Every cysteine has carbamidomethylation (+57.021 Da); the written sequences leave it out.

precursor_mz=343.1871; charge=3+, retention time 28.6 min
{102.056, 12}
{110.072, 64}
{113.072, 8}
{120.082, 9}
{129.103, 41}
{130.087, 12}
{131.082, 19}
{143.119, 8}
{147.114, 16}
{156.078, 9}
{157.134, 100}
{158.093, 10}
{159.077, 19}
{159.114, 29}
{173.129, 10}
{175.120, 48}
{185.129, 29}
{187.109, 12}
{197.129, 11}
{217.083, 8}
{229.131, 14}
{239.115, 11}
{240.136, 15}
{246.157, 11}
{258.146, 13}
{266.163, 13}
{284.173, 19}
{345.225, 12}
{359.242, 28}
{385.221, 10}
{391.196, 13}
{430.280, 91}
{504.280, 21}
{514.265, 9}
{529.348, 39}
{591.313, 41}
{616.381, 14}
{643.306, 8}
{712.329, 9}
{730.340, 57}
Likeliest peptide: IAISEETHK (99%)
Modified residues: none; Elemental formula: C44H74N12O16; Calculated monoisotopic mass: 1026.5346 Da; Error: +4.8 ppm; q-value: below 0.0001; Protein: SEC14 homolog 3 (PDR16, A0A1D8PD50); Species: Candida albicans; Precursor neutral mass: 1026.539 Da
Ions assigned: 102.06 is imm. E | 110.07 is imm. H | 129.10 is y1-H2O+ | 130.09 is y1-NH3+ | 147.11 is y1+ | 157.13 is a2+ | 185.13 is b2+ | 266.16 is y2-H2O+ | 284.17 is y2+ | 385.22 is y3+ | 514.27 is y4+ | 643.31 is y5+ | 712.33 is y6-H2O+ | 730.34 is y6+

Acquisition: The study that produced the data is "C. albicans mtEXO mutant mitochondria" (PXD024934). The material is from Candida albicans. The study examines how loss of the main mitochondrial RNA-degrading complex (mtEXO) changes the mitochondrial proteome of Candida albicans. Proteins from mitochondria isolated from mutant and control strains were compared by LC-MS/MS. Conditions of this sample: material: isolated mitochondria; extract: FASP trypsin digest. The proteins had been digested by trypsin. Fragment spectra were generated by HCD and measured on LTQ Orbitrap Elite.